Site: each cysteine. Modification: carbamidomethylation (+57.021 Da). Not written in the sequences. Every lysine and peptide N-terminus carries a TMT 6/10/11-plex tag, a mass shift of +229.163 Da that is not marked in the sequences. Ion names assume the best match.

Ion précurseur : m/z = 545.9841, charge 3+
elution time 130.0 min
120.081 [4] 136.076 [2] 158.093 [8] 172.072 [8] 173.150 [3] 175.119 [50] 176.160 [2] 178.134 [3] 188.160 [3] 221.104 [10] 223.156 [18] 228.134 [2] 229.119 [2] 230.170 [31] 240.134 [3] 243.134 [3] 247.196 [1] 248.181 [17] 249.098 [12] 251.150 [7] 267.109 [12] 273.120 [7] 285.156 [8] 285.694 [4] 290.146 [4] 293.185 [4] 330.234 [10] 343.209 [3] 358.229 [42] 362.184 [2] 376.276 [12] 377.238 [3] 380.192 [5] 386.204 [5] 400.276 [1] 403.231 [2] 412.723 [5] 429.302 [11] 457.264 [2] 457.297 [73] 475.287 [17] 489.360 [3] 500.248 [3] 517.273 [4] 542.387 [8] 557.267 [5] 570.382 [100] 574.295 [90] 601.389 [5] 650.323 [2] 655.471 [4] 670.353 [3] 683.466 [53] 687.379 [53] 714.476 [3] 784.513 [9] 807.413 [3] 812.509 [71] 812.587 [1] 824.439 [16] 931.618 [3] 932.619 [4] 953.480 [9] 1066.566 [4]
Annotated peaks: 175.119 -> y1 +R, 290.146 -> y2 +D, 403.231 -> y3 +L, 517.273 -> y4 +N, 574.295 -> y5 +G, 687.379 -> y6 +I, 824.439 -> y7 +H, 412.723 -> y7(2+), 953.480 -> y8 +E, 1066.566 -> y9 +I, 358.229 -> b1 +Q, 457.297 -> b2 +V, 570.382 -> b3 +L, 683.466 -> b4 +I, 812.509 -> b5 +E, 475.287 -> b6(2+) +H, 158.093 -> y1-17, 273.120 -> y2-17, 386.204 -> y3-17, 500.248 -> y4-17, 557.267 -> y5-17, 670.353 -> y6-17, 807.413 -> y7-17, 330.234 -> a1, 429.302 -> a2, 542.387 -> a3, 655.471 -> a4, 784.513 -> a5, 172.072 -> GN internal, 223.156 -> HI-28 internal, 228.134 -> NL internal, 229.119 -> LD internal, 243.134 -> IE internal, 249.098 -> EH-18 internal, 251.150 -> HI internal, 267.109 -> EH internal, 285.156 -> IGN internal, 362.184 -> IEH-18 internal, 380.192 -> IEH internal, 230.170 -> cleaved tag
Possible sequences:
1) QVLIEHIGNLDR: 99%
Formula: C69[13C]4H123N20[15N]O21
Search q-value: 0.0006
Observed mass: 1634.930 Da

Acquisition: The sample was prepared from Homo sapiens. Experimental condition: material: lung tissue; clinical group: never-smoker lung adenocarcinoma without EGFR or ALK alteration; extract: tryptic peptides, high-pH reversed-phase fraction, global proteome; fraction: 2. Cleavage enzyme: trypsin. Spectra were acquired by HCD fragmentation; the instrument was Q Exactive.